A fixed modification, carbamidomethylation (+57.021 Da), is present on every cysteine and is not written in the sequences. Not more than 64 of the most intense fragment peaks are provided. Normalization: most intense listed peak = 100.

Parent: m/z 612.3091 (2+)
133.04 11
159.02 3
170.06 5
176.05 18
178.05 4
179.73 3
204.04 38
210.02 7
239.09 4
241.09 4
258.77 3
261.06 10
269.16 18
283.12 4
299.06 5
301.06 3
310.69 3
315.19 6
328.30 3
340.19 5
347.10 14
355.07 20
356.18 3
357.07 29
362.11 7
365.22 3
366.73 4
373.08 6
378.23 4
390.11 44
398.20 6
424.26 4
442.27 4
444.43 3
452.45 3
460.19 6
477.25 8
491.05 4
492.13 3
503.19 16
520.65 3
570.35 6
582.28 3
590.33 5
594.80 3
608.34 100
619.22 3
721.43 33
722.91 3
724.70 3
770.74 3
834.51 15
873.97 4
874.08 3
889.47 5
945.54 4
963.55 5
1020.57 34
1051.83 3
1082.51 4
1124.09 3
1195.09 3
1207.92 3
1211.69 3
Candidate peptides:
#1 (carb)-CGEIIPIEHL (probable, 90%)
Molecular formula: C53H86N14O17S
Calculated monoisotopic mass: 1222.6016 Da
Cleavages seen: 7 of 9
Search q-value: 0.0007
Source protein: Conserved domain protein (cbdbA1021, A0A916KMN0)
Residues: 71-80
Species: Dehalococcoides mccartyi
Measured neutral mass: 1222.604 Da
Order not fixed by the main ion series: P6-I7, H9-L10
Peak annotations: 133.04 [C(cam) immonium], 176.05 [a1], 204.04 [b1], 261.06 [b2], 269.16 [y2], 340.19 [internal PIE], 362.11 [a3], 390.11 [b3], 398.20 [y3], 477.25 [internal PIEH], 503.19 [b4], 590.33 [y5-H2O], 608.34 [y5], 721.43 [y6], 834.51 [y7], 945.54 [y8-H2O], 963.55 [y8], 1020.57 [y9]

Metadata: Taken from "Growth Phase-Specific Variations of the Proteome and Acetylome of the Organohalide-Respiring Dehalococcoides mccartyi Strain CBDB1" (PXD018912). Biological source: Dehalococcoides mccartyi CBDB1. Conditions of this sample: strain: CBDB1; material: cells; medium: carbonate-buffered synthetic medium with acetate, hydrogen and 1,2,3-trichlorobenzene. Enzyme: trypsin.